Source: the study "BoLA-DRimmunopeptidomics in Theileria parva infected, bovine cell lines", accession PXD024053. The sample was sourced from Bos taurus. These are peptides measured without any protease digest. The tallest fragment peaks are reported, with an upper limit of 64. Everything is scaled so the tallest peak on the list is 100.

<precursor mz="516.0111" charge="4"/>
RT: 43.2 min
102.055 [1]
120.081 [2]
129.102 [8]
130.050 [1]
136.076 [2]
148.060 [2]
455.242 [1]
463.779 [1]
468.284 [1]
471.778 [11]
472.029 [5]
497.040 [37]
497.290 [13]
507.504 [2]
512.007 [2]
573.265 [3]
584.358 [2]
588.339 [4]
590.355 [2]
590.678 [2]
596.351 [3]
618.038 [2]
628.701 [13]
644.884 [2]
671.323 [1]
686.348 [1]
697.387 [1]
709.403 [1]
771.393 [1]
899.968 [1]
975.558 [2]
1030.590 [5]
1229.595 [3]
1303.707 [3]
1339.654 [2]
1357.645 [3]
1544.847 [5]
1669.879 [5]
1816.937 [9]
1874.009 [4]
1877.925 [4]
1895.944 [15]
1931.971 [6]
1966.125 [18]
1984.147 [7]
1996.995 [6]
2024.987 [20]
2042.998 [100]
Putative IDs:
#1 EDFKALQKYEKEKFEE	very likely, 90%
Modified residues: none
Formula: C94H141N21O31
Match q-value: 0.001
Protein: T-complex protein 1 subunit epsilon (CCT5, F1MWD3)
Position in protein: 272-287
Species: Bos taurus
Measured neutral mass: 2060.015 Da
Order not fixed by the main ion series: A5-L6, K8-E15
Interpreted peaks:
148.060  y1+
1229.595  y9+
1357.645  y10+
771.393  y12++
1669.879  y13+
1816.937  y14+
1931.971  y15+
130.050  y1-H2O+
1339.654  y10-H2O+
899.968  y14-H2O++
573.265  b5-H2O+
686.348  b6-H2O+
1895.944  b15-H2O+
102.055  a1+
120.081  immonium F
136.076  immonium Y